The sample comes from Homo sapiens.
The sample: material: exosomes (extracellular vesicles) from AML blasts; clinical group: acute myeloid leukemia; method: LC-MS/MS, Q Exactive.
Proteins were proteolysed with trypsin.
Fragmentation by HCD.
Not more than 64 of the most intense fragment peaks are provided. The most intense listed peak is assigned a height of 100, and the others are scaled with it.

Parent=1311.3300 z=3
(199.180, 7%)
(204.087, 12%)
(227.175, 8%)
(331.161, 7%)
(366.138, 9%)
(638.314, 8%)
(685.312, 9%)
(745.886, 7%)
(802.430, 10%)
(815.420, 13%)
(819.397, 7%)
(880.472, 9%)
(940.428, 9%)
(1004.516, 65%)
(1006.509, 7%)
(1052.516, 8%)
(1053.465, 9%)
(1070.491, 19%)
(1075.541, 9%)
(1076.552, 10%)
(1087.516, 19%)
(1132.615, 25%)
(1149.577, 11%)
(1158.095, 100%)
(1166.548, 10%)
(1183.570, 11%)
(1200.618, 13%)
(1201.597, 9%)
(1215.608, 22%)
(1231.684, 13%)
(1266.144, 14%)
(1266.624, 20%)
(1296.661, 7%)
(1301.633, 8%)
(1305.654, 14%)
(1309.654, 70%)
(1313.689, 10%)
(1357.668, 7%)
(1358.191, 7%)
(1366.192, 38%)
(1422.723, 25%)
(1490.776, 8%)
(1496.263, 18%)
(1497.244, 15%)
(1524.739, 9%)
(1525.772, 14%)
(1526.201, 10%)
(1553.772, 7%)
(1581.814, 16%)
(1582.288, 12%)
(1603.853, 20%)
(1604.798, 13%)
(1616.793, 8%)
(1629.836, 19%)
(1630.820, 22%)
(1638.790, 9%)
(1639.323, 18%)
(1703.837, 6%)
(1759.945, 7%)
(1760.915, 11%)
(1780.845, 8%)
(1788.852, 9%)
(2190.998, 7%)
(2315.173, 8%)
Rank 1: ILQGNENGNFIISTDPNTNEGVLC[Carbamidomethyl]VVKPLNYEVNR at M+1
Confidence in the match: probable, 85%
Runners-up: ILQGNENGN[Deamidated]FIISTDPNTNEGVLC[Carbamidomethyl]VVKPLNYEVNR, outside chance, 5%
Modifications: carbamidomethylation on C24; Molecular formula: C170H272N48O57S; Backbone bonds with an ion: 17 of 34; Neutral mass: 3930.968 Da (M+1 peak)
Ion assignments, assuming the first: y(20)^2+ at 1158.10; y(23)^2+ at 1309.65; y(8) at 1004.52; y(24)^2+ at 1366.19; y(9) at 1132.62; y(25)^2+ at 1422.72; y(21)^2+ at 1215.61; y(13) at 1603.85; y(29)-18^2+ at 1629.84; b(10) at 1087.52; b(10)-17 at 1070.49; y(26)^2+ at 1496.26; y(28)^2+ at 1581.81; y(22)^2+ at 1266.14; b(11) at 1200.62; y(10) at 1231.68; y(20)-17^2+ at 1149.58; b(11)-17 at 1183.57; b(12) at 1313.69; y(13)^2+ at 802.43; y(29)^2+ at 1638.79; y(15)^2+ at 880.47; y(32)^2+ at 1788.85; y(20) at 2315.17; b(6)-17 at 638.31; b(2) at 227.18; b(15) at 1616.79; y(12) at 1490.78; y(15) at 1759.95; a(2) at 199.18; b(12)-17 at 1296.66; y(24)-17^2+ at 1357.67; y(12)^2+ at 745.89